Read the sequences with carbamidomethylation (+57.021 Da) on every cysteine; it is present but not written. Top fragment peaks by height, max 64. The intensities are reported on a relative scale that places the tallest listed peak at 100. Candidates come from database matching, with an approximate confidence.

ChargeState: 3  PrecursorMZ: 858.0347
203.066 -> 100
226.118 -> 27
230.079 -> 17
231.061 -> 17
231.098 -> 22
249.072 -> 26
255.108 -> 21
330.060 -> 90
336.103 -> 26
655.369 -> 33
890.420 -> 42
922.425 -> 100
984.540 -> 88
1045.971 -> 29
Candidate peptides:
1. RFHTLSGGKPQM[Oxidation]EGADDYTESDD, weak
Observed mass: 2571.082 Da
Marked peaks: b17^2 at 922.43, int SD at 203.07, b9 at 984.54, b5 at 655.37, b19-NH3^2 at 1045.97, int PQ at 226.12, y2 at 249.07, y3 at 336.10, int TE at 231.10, y2-H2O at 231.06

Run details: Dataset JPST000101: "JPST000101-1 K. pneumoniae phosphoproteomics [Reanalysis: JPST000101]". Species of origin: Klebsiella pneumoniae. Conditions of this sample: extract: phosphopeptide enrichment. The proteins underwent trypsin digestion. Which instrument? TripleTOF 5600.